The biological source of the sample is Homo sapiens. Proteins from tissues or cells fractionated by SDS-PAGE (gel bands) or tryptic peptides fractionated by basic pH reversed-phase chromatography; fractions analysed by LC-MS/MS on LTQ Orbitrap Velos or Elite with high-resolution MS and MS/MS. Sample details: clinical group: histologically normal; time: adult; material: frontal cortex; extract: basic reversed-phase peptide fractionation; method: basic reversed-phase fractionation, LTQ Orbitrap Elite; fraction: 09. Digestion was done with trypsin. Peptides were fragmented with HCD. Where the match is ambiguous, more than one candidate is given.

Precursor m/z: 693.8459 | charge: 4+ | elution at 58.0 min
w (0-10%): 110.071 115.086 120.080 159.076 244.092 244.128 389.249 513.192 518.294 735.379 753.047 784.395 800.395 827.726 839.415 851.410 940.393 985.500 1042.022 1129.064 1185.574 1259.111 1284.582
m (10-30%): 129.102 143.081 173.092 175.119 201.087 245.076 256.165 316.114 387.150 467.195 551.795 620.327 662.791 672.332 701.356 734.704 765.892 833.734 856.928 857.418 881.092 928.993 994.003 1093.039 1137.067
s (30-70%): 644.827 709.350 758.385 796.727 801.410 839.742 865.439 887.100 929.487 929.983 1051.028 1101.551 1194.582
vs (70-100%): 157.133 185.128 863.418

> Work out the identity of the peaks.
175.119 y1, 389.249 y3, 518.294 y4, 551.795 y9++, 644.827 y11++, 709.350 y12++, 765.892 y13++, 801.410 y14++, 865.439 y15++, 929.487 y16++, 994.003 y17++, 1051.028 y18++, 1101.551 y19++, 734.704 y19+++, 1137.067 y20++, 758.385 y20+++, 1194.582 y21++, 796.727 y21+++, 1259.111 y22++, 839.742 y22+++, 863.418 y23+++, 887.100 y24+++, 185.128 b2, 256.165 b3, 856.928 y15-NH3++, 985.500 y17-NH3++, 1042.022 y18-H2O++, 1093.039 y19-NH3++, 1185.574 y21-H2O++, 157.133 a2, 115.086 int AA-CO, 143.081 int AA, 173.092 int AT, 201.087 int AE, 244.092 int NE, 245.076 int ED, 316.114 int AED, 387.150 int AAED, 929.983 y16++ isotope

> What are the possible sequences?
{"LAAEDATNEKQALQ[+0.9840]GEREGLEETLR": "99%"}

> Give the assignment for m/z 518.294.
The ion y4 accounts for m/z 518.294: the last 4 residues (ETLR), charge 1+.

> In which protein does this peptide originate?
Neurofilament light polypeptide (NEFL, P07196), residues 148 to 172.

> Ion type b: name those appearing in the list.
b2 and b3.